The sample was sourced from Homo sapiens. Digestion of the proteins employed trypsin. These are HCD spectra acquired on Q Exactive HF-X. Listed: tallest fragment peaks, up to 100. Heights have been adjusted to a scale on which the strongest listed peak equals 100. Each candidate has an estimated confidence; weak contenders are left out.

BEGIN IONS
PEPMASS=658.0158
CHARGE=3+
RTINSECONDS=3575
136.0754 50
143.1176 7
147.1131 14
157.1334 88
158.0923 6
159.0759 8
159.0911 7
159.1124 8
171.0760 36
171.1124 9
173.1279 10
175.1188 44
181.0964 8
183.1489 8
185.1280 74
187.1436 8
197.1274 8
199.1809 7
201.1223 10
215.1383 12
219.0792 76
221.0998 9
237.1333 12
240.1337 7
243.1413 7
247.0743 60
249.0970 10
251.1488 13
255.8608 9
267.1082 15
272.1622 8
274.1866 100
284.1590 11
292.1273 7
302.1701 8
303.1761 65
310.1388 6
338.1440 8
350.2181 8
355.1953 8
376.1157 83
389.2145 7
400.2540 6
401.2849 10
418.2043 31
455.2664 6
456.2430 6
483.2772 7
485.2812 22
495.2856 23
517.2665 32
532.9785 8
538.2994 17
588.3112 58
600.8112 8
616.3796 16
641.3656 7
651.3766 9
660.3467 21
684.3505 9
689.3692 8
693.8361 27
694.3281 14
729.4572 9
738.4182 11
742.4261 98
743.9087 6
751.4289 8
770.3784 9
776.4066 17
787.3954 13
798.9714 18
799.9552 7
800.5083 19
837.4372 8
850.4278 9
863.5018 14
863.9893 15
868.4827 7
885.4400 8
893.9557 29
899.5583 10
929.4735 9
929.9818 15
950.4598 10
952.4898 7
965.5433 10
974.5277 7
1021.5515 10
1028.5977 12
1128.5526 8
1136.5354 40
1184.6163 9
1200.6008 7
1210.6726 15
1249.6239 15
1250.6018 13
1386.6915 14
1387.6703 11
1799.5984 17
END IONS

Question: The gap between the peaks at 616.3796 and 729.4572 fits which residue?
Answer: A gap of 113.0776 fits leucine or isoleucine (L/I), residue mass 113.0841.

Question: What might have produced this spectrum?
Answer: DMELPTEKEVALVKDVR
Match confidence: confident

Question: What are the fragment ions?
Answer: 158.0923 y1-NH3, 175.1188 y1, 219.0792 a2, 247.0743 b2, 274.1866 y2, 376.1157 b3, 389.2145 y3, 456.2430 PTEK internal, 532.9785 y14(3+), 616.3796 y5, 684.3505 PTEKEV internal, 729.4572 y6, 742.4261 y13(2+), 798.9714 y14(2+), 800.5083 y7, 863.5018 y15(2+), 899.5583 y8, 1028.5977 y9
Likely also present: LASTLVHLGEYQAAVDGAR (3+), giving 185.1280 b2, 272.1622 b3, 303.1761 y3, 418.2043 y4, 588.3112 y6, 1136.5354 y11